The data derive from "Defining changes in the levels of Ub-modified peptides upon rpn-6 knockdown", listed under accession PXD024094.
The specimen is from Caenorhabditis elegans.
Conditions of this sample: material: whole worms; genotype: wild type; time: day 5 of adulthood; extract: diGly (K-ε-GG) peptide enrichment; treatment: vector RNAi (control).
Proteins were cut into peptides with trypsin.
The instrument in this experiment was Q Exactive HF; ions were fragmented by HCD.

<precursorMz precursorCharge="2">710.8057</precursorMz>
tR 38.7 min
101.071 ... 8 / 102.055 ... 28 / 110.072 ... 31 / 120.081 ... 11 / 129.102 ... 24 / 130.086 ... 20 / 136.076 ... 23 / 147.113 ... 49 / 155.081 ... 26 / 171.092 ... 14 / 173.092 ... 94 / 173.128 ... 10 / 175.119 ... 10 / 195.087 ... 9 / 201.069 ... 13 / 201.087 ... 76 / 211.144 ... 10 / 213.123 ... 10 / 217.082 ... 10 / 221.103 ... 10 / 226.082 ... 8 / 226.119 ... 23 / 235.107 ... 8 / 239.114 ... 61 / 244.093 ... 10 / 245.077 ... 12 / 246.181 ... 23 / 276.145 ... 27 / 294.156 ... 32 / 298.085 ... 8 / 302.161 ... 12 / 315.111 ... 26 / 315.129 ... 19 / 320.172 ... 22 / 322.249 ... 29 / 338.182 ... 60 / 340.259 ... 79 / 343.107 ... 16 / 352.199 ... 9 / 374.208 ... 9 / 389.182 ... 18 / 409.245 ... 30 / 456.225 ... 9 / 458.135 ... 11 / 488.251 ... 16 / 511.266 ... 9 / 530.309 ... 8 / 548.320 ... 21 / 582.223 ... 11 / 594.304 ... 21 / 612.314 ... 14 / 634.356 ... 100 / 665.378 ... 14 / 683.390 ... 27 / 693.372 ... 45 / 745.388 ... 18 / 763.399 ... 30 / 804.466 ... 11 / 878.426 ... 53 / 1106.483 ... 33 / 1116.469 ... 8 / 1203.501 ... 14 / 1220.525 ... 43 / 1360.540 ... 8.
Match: AENC[Nethylmaleimide]DEPQYVK, near certain, 99%
Chemical formula: C60H89N15O23S | Precursor error: -0.6 ppm | Intensity explained: 54% | Bonds covered: 8 of 10 | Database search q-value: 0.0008 | Source protein: Small ribosomal subunit protein eS12 (rps-12, P49196) | Protein positions: 61-71 | Measured neutral mass: 1419.597 Da | Residues the ladder does not order: A1-E2, P7-Q8
Fragment assignments: y5 = 634.356; a2 = 173.092; b2 = 201.087; y7 = 878.426; y1 = 147.113; y9 = 1220.525; y8 = 1106.483; y6 = 763.399; y3 = 409.245; immonium E = 102.055; internal-NC[Nethylmaleimide]-CO = 315.111; y1-H2O = 129.102; internal-PQ = 226.119; y2 = 246.181; immonium Y = 136.076; y1-NH3 = 130.086; b3 = 315.129; y6-H2O = 745.388; internal-PQY = 389.182; internal-NC[Nethylmaleimide] = 343.107; internal-PQYV = 488.251; y9-NH3 = 1203.501; internal-DE = 245.077; internal-NC[Nethylmaleimide]D = 458.135; internal-EN = 244.093; internal-DE-CO = 217.082; immonium Q = 101.071; internal-EN-H2O = 226.082